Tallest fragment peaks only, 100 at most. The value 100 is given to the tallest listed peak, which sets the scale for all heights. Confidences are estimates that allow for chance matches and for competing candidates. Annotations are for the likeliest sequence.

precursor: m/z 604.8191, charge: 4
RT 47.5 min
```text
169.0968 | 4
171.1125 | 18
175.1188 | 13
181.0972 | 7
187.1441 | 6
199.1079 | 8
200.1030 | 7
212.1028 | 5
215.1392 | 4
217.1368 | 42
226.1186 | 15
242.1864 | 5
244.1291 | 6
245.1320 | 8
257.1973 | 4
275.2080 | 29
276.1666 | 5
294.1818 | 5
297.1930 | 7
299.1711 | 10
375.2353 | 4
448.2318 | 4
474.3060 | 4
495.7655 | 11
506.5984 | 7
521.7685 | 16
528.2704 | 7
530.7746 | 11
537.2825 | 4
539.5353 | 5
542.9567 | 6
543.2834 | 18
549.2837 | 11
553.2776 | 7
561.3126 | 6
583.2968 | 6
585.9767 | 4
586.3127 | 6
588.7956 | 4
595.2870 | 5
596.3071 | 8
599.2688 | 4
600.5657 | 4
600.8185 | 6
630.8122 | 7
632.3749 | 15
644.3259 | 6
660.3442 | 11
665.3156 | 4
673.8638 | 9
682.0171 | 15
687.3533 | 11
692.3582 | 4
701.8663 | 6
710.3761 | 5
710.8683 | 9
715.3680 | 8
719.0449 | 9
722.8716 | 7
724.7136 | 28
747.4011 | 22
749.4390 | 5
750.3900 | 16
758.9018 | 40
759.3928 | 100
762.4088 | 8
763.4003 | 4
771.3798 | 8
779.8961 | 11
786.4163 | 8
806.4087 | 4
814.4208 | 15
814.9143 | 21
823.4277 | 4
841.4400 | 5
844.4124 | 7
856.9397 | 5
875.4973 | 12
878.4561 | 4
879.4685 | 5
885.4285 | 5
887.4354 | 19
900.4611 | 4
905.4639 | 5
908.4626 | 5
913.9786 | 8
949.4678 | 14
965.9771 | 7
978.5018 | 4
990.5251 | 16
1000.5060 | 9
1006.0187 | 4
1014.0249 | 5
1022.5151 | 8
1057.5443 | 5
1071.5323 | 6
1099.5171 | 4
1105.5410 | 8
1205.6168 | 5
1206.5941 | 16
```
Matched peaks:
ion	m/z
y2	275.21
y11 2+	630.81
y12 2+	687.35
y13 2+	722.87
y14 2+	779.90
y15 2+	844.41
y16 2+	908.46
y17 2+	965.98
y17 3+	644.33
y18 2+	1022.52
y18 3+	682.02
y19 3+	724.71
y20 3+	762.41
b2	245.13
b14 2+	814.42
b14 3+	543.28
b15 2+	878.46
b15 3+	585.98
b16 2+	913.98
b17 2+	978.50
b18 2+	1014.02
b19 2+	1071.53
y2-H2O	257.20
y14-NH3 2+	771.38
b7-NH3	841.44
b16-NH3 2+	905.46
a2	217.14
prec-NH3 4+	600.57
NAL internal	299.17
b15 3+ iso1	586.31
prec-NH3 4+ iso1	600.82
Candidates, best first:
1) MLKLDKENALDRAEQAEADKK [low, 50%]
2) MLKLDKENAIDRAEQAEADKK [low, 50%]
These differ only by I and L, which have the same mass.

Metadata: Organism of origin: Homo sapiens. Conditions of this sample: material: saphenous vein tissue; clinical group: varicose vein; extract: 4 M guanidine hydrochloride extract. The spectra were recorded with HCD fragmentation.